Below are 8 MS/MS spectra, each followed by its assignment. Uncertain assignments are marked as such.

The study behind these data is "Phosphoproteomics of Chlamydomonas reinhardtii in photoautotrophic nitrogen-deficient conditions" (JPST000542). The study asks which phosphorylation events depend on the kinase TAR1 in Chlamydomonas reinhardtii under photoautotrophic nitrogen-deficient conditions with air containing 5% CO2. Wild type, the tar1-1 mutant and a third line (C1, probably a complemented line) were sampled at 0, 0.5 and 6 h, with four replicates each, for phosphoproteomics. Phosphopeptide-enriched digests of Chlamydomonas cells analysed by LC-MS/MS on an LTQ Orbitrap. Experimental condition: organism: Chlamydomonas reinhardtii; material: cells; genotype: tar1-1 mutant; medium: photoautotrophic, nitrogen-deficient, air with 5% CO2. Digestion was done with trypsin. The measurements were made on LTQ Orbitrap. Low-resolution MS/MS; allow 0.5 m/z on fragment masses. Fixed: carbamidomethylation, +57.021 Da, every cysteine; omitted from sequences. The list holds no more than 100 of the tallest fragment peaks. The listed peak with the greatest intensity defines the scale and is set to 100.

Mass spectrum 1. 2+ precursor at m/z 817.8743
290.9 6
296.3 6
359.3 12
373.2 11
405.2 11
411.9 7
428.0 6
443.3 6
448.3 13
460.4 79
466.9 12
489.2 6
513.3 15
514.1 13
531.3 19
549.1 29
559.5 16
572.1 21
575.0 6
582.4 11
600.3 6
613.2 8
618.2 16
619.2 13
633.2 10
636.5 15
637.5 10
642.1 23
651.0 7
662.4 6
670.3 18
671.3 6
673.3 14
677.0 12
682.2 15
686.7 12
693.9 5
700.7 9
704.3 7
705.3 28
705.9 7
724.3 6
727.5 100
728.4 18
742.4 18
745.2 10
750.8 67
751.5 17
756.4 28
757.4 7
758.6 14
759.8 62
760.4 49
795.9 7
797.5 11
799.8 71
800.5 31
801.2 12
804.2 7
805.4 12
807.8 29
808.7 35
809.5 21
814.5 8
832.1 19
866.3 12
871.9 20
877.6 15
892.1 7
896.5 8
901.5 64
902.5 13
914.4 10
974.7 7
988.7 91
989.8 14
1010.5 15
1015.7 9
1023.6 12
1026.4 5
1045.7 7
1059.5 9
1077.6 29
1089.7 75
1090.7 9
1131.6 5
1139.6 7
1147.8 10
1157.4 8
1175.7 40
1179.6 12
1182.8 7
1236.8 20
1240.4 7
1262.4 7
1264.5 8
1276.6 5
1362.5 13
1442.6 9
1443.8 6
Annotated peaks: 727.5 -> y(7), 988.7 -> y(10), 460.4 -> y(4), 1089.7 -> y(11), 901.5 -> y(9), 1175.7 -> b(12), 808.7 -> precursor-H2O(2+), 1077.6 -> b(12)-H3PO4, 1236.8 -> y(12), 728.4 -> y(7) M+1, 559.5 -> y(5), 636.5 -> b(7)-H3PO4, 989.8 -> y(10) M+1, 448.3 -> b(5)-H3PO4, 902.5 -> y(9) M+1, 359.3 -> y(3), 797.5 -> y(8)-NH3, 1442.6 -> b(15)-H2O, 1090.7 -> y(11) M+1, 814.5 -> y(8), 1157.4 -> b(12)-H2O, 662.4 -> y(13)(2+), 443.3 -> y(4)-NH3, 1276.6 -> b(13)
Rank 1: S[Phospho]SGSFTSSSPAVTAIR
Posterior probability: 65%
Close rivals: SS[Phospho]GSFTSSSPAVTAIR (30%)
Same sequence; the site is what is uncertain.
Observed mass: 1633.734 Da

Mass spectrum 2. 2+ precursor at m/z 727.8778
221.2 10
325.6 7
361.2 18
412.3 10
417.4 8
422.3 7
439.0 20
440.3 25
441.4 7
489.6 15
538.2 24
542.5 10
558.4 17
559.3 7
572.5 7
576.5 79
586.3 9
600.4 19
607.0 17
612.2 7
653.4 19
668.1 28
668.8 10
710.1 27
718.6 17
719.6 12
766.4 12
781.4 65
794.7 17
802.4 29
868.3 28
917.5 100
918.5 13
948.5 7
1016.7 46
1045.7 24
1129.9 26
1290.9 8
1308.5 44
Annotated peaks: 917.5 -> y(8), 576.5 -> y(5), 781.4 -> b(8)-H3PO4, 1016.7 -> y(9), 1308.5 -> b(12), 802.4 -> y(7), 1129.9 -> y(10), 440.3 -> b(5)-H3PO4, 538.2 -> b(5), 439.0 -> b(4), 653.4 -> b(6), 361.2 -> y(3), 558.4 -> y(5)-H2O, 489.6 -> y(4), 918.5 -> y(8) M+1, 766.4 -> b(7), 221.2 -> b(2)-H2O, 1290.9 -> b(12)-H2O, 422.3 -> b(4)-NH3, 948.5 -> b(9)-H2O, 441.4 -> b(5)-H3PO4 M+1
Rank 1: S[Phospho]ASLVDIISQTLK
Posterior probability: 85%
Close rivals: SAS[Phospho]LVDIISQTLK (15%)
Same sequence; the site is what is uncertain.
Chemical formula: C60H108N15O24P; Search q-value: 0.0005; Observed mass: 1453.741 Da; Order not shown by the fragments: S1-S3, T11-L12

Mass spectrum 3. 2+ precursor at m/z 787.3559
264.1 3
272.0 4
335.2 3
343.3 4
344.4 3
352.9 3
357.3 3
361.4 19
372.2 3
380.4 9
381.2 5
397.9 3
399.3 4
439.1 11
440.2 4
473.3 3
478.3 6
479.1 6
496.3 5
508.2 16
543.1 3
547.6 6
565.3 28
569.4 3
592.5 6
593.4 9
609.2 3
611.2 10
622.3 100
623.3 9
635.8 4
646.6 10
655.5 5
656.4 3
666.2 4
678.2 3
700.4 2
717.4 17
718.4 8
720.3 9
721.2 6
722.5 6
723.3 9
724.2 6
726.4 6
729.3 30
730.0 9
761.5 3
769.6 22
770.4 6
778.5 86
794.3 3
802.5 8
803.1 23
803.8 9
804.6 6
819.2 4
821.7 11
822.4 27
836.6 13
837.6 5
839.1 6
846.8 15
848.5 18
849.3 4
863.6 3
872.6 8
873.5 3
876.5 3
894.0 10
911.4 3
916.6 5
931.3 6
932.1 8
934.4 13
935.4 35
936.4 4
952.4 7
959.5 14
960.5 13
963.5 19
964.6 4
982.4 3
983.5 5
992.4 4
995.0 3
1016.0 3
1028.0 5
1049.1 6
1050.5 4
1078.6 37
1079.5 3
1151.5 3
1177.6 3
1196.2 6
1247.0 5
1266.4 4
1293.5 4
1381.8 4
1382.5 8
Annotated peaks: 622.3 -> y(5), 778.5 -> precursor-H2O(2+), 1078.6 -> y(9), 935.4 -> b(8)-NH3, 565.3 -> y(4), 822.4 -> b(7)-NH3, 361.4 -> y(2), 963.5 -> y(8), 848.5 -> y(7), 717.4 -> y(6)-H2O, 508.2 -> y(3), 934.4 -> b(8)-H2O, 611.2 -> b(5), 723.3 -> y(12)(2+), 623.3 -> y(5) M+1, 593.4 -> b(5)-H2O, 1382.5 -> b(12)-NH3, 952.4 -> b(8), 478.3 -> b(4)-H2O, 496.3 -> b(4), 964.6 -> y(8) M+1, 992.4 -> b(9)-NH3, 343.3 -> y(2)-H2O, 936.4 -> b(8)-NH3 M+1, 911.4 -> b(9)-H3PO4, 1177.6 -> y(10), 1079.5 -> y(9) M+1
Rank 1: QT[Phospho]SVDDLLGGFWR
Posterior probability: 55%
Close rivals: QTS[Phospho]VDDLLGGFWR (45%)
Same sequence; the site is what is uncertain.
Observed mass: 1572.697 Da

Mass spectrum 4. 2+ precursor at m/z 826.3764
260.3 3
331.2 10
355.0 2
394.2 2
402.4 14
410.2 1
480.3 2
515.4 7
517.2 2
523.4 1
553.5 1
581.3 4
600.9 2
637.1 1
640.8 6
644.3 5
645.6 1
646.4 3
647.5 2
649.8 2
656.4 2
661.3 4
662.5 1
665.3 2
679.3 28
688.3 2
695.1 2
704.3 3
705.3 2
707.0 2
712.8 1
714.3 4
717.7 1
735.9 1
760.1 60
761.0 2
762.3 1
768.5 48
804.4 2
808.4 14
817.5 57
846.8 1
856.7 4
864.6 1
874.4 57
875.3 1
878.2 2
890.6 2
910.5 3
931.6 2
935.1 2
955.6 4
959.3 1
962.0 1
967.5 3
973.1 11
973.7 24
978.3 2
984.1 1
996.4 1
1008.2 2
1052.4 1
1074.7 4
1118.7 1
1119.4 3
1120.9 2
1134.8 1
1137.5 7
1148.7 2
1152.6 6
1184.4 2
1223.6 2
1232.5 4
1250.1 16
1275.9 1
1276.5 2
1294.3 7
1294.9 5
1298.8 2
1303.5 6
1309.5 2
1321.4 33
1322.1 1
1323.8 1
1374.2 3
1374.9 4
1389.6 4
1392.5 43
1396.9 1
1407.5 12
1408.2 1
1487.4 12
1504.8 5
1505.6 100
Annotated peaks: 1505.6 -> b(14), 874.4 -> y(8), 817.5 -> precursor-H2O(2+), 1392.5 -> b(13), 1321.4 -> b(12), 679.3 -> b(6), 973.7 -> y(9), 402.4 -> y(4), 1487.4 -> b(14)-H2O, 1407.5 -> b(14)-H3PO4, 331.2 -> y(3), 1137.5 -> b(10), 515.4 -> y(5), 1303.5 -> b(12)-H2O, 1152.6 -> b(11)-H3PO4, 644.3 -> y(6), 581.3 -> b(6)-H3PO4, 1232.5 -> b(11)-H2O, 661.3 -> b(6)-H2O, 1074.7 -> y(10), 714.3 -> y(13)(2+), 955.6 -> y(9)-H2O, 260.3 -> y(2), 910.5 -> b(9)-H3PO4, 1119.4 -> b(10)-H2O, 649.8 -> y(12)(2+), 1008.2 -> b(9), 662.5 -> b(6)-H2O M+1
Rank 1: [Gln->pyro-Glu]-QLES[Phospho]GTVDDELAALK
Posterior probability: 99%
Chemical formula: C67H111N16O30P; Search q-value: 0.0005; Observed mass: 1650.738 Da; Order not shown by the fragments: Q1-L2, S4-G5

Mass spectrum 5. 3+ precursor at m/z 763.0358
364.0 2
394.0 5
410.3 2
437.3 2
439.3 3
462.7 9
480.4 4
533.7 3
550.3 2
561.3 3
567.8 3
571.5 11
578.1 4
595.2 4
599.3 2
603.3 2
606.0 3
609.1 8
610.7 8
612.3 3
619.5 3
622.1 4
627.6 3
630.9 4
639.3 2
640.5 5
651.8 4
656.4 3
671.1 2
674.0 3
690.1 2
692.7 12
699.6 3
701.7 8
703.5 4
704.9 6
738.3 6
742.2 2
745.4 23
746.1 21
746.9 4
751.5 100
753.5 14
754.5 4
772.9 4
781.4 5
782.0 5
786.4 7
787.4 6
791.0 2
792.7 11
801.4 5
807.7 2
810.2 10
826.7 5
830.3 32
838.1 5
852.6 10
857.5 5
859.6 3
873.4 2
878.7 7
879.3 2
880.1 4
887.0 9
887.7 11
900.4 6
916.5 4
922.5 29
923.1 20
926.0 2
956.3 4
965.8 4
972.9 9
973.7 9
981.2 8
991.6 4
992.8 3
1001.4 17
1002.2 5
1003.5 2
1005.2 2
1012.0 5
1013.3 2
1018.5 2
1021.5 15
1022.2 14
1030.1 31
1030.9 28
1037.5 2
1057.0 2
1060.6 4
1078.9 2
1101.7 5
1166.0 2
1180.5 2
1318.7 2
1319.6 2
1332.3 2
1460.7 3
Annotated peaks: 830.3 -> y(15)(2+), 1030.1 -> y(20)(2+), 922.5 -> y(17)(2+), 1001.4 -> y(19)(2+), 1021.5 -> y(20)-H2O(2+) or y(20)-NH3(2+), 692.7 -> y(21)-H3PO4(3+), 571.5 -> y(5), 852.6 -> y(7), 810.2 -> b(17)-H3PO4(2+), 462.7 -> y(8)(2+), 887.0 -> y(16)(2+), 972.9 -> y(18)(2+), 981.2 -> y(20)-H3PO4(2+), 838.1 -> y(16)-H3PO4(2+), 640.5 -> y(6)-H3PO4, 612.3 -> b(7)-NH3, 1318.7 -> y(12)
Rank 1: NNGGTANSPRPNALANS[Phospho]PVSLR
Posterior probability: 95%
Close rivals: NNGGTANSPRPNALANSPVS[Phospho]LR (5%)
Same sequence; the site is what is uncertain.
Chemical formula: C90H152N33O35P; Observed mass: 2286.086 Da; Order not shown by the fragments: S8-R10, P11-L14, N16-S17, P18-R22

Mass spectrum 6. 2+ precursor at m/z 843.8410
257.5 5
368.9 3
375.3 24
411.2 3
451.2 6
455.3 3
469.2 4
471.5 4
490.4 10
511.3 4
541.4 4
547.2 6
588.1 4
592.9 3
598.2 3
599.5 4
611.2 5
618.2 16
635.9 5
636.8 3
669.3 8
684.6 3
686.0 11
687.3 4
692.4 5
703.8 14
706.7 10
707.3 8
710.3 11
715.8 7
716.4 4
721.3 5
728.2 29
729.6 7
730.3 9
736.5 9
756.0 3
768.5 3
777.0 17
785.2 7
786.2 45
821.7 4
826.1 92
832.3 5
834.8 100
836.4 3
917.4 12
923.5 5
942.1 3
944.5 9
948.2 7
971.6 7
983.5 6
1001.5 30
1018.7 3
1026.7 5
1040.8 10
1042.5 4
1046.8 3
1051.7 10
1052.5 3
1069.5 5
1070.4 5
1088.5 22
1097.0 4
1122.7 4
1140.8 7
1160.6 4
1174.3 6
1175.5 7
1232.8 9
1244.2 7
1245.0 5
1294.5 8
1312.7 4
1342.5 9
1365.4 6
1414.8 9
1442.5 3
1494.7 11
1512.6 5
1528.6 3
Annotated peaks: 834.8 -> precursor-H2O(2+), 1001.5 -> y(10), 728.2 -> y(7)-H2O, 375.3 -> y(3), 1088.5 -> y(11), 618.2 -> y(6), 686.0 -> b(6), 1494.7 -> b(15)-H2O, 490.4 -> y(4), 1342.5 -> y(13), 944.5 -> y(9), 1414.8 -> b(15)-H3PO4, 1294.5 -> b(13)-H2O, 971.6 -> b(10)-H3PO4, 1175.5 -> y(12), 1365.4 -> b(14)-H2O, 547.2 -> y(5), 983.5 -> y(10)-H2O, 1069.5 -> b(10), 1512.6 -> b(15), 1312.7 -> b(13), 1042.5 -> b(11)-H3PO4, 1528.6 -> y(14)
Rank 1: ASWS[Phospho]SSGTPQAGDAER
Posterior probability: 75%
Close rivals: ASWSS[Phospho]SGTPQAGDAER (15%); AS[Phospho]WSSSGTPQAGDAER (10%)
Same sequence; the site is what is uncertain.
Observed mass: 1685.667 Da

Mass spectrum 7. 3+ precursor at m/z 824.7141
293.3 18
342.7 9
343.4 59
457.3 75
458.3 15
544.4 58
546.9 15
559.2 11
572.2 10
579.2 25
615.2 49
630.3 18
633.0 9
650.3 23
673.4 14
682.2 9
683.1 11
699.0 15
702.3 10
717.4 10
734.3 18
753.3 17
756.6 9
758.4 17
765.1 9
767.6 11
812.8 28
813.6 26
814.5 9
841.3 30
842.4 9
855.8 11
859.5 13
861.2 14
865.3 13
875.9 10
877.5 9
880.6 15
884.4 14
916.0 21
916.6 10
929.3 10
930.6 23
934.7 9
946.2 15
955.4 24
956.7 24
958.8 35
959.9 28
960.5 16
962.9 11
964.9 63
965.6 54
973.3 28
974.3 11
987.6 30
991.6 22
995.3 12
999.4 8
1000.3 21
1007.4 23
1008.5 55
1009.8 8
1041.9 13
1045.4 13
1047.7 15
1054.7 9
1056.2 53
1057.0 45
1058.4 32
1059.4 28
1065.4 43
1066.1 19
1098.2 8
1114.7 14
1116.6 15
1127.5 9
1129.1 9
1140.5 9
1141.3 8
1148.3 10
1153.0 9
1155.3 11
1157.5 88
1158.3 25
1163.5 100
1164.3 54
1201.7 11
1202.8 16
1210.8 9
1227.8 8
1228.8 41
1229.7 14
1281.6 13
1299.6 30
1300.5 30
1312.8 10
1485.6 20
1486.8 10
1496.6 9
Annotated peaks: 1163.5 -> b(24)(2+), 1157.5 -> b(11), 457.3 -> y(4), 964.9 -> b(20)(2+), 343.4 -> y(3), 544.4 -> y(5), 1008.5 -> b(21)(2+), 615.2 -> y(6) or b(12)(2+), 1065.4 -> b(22)(2+), 1058.4 -> b(10), 987.6 -> y(10), 1299.6 -> b(13), 1300.5 -> b(13) M+1, 1158.3 -> b(11) M+1, 650.3 -> b(13)(2+), 930.6 -> y(9), 916.0 -> b(20)-H3PO4(2+), 1485.6 -> b(15), 960.5 -> b(10)-H3PO4, 880.6 -> b(19)-H3PO4(2+), 1116.6 -> y(11), 458.3 -> y(4) M+1, 1155.3 -> y(24)(2+), 1140.5 -> b(11)-NH3
Rank 1: YSLSGS[Phospho]GVNLVAAGEGGEEASNPVK
Posterior probability: 40%
Close rivals: YSLS[Phospho]GSGVNLVAAGEGGEEASNPVK (30%); YS[Phospho]LSGSGVNLVAAGEGGEEASNPVK (25%)
Same sequence; the site is what is uncertain.
Observed mass: 2471.120 Da

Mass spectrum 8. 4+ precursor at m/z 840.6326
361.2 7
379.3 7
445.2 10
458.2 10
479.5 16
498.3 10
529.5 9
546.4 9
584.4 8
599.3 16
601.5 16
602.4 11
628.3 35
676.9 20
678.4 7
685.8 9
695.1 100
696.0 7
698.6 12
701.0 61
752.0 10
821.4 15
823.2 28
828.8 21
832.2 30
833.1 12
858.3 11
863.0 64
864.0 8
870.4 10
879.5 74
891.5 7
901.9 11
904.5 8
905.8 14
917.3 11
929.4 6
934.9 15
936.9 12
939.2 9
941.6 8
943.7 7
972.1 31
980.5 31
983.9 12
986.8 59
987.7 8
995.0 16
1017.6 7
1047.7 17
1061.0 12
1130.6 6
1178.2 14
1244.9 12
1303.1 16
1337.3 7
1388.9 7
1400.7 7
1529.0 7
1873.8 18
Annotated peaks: 695.1 -> y(14)(2+), 879.5 -> b(16)(2+), 701.0 -> b(13)(2+), 986.8 -> b(18)(2+), 628.3 -> b(7), 980.5 -> y(19)(2+), 1873.8 -> b(18)-H3PO4, 936.9 -> b(17)(2+), 858.3 -> y(17)(2+), 870.4 -> b(16)-H2O(2+), 458.2 -> b(5), 546.4 -> y(6), 1400.7 -> b(13), 1388.9 -> y(14)
Rank 1: AVAESAVDVES[Phospho]YVDELDVPM[Oxidation]AESTPLAAAGEK
Posterior probability: 30%
Close rivals: AVAES[Phospho]AVDVESYVDELDVPM[Oxidation]AESTPLAAAGEK (15%); AVAESAVDVESY[Phospho]VDELDVPM[Oxidation]AESTPLAAAGEK (15%); none of these (40%)
Same sequence; the site is what is uncertain.
Observed mass: 3358.501 Da